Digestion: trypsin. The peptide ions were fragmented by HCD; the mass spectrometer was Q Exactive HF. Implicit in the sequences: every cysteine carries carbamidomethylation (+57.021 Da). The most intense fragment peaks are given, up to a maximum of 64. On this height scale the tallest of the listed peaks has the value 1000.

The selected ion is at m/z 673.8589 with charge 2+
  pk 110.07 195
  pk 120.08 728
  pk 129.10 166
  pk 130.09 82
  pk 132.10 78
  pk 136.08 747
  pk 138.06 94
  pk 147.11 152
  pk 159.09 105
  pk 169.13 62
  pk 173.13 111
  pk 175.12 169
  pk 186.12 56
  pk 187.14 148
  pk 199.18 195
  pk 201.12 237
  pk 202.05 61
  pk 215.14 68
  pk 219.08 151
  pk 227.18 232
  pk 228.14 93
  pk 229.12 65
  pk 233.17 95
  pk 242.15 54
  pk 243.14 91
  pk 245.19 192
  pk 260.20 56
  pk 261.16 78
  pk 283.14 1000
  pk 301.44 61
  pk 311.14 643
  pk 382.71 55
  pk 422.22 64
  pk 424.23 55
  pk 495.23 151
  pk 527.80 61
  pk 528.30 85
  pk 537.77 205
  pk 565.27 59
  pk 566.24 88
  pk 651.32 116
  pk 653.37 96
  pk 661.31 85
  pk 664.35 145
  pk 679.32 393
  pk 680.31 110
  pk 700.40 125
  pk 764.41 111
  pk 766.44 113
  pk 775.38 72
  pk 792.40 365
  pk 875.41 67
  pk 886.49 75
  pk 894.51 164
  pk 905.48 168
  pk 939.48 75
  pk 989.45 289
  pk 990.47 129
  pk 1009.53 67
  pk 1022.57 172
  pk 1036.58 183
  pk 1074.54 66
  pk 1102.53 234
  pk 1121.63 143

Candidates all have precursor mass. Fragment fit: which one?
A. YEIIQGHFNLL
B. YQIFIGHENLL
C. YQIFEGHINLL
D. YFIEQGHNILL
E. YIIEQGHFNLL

Pick D, YFIEQGHNILL. Matched b and y ions: 4 for A, 4 for B, 5 for C, 9 for D and 3 for E.

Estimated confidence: 0.99
Peak assignments:
| m/z | ion |
|---|---|
| 283.14 | a2 |
| 136.08 | imm Y |
| 120.08 | imm F |
| 311.14 | b2 |
| 989.45 | b8 |
| 1102.53 | b9 |
| 227.18 | y2-18 |
| 110.07 | imm H |
| 245.19 | y2 |
| 1036.58 | y9 |
| 905.48 | y8-18 |
| 495.23 | b8^2 |
| 233.17 | internal FI-28 |
| 228.14 | internal NI |
| 243.14 | internal IE |
| 261.16 | internal FI |
| 132.10 | y1 |
| 215.14 | internal IE-28 |
| 875.41 | b7 |
| 1074.54 | a9 |
| 422.22 | internal GHNI |
| 424.23 | b3 |